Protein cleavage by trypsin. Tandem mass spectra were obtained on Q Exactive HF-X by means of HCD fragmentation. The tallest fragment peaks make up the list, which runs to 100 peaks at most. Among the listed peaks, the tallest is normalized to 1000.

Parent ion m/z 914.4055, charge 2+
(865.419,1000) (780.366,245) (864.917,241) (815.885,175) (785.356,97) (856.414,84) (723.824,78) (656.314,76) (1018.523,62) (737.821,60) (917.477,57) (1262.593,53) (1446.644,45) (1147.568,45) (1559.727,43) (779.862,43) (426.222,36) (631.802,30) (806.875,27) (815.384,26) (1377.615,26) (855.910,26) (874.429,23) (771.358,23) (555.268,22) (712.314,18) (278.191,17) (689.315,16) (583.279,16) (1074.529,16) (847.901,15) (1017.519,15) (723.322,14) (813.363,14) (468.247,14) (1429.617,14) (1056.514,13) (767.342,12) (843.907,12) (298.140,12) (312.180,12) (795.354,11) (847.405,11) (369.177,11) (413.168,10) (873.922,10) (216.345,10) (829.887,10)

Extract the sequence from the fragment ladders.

The precursor, m/z 914.4055 with charge state 2+, has neutral mass 1826.796 Da.

y series, read from the C-terminus, beginning at water plus a proton (19.018):
y2 312.180: +293.162 = perhaps H + R (order unknown)
y3 426.222: +114.042 = N
y4 555.268: +129.046 = E
y5 656.314: +101.046 = T
y6 785.356: +129.042 = E
y7 917.477: +132.121 = K(+4.03)
y8 1018.523: +101.046 = T
y9 1147.568: +129.045 = E
y10 1262.593: +115.025 = D
y11 1377.615: +115.022 = D
From the end of the y ladder to the whole peptide (MH+): 450.19 = unidentified residues

What the steps support is <gap 450.19>DDETK[+4.0251]ETEN<gap 293.162>; they leave the rest open.

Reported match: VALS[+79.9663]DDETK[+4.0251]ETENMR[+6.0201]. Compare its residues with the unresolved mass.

VALS[+79.9663] weighs 450.188, for the gap of 450.19.
MR[+6.0201] weighs 293.162, for the gap of 293.162.
Calculated mass 1826.800 Da; observed 1826.796 Da.

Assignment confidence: 0.99
Peak identities:
312.180	y2
426.222	y3
468.247	b5-H3PO4
555.268	y4
631.802	y10++
656.314	y5
689.315	y11++
712.314	b7-H3PO4
723.824	y12-H3PO4++
767.342	y6-H2O
780.366	y13-H3PO4++
785.356	y6
813.363	b8-H3PO4
815.885	y14-H3PO4++
865.419	prec-H3PO4++
917.477	y7
1018.523	y8
1074.529	b10-H3PO4
1147.568	y9
1262.593	y10
1377.615	y11
1446.644	y12-H3PO4
1559.727	y13-H3PO4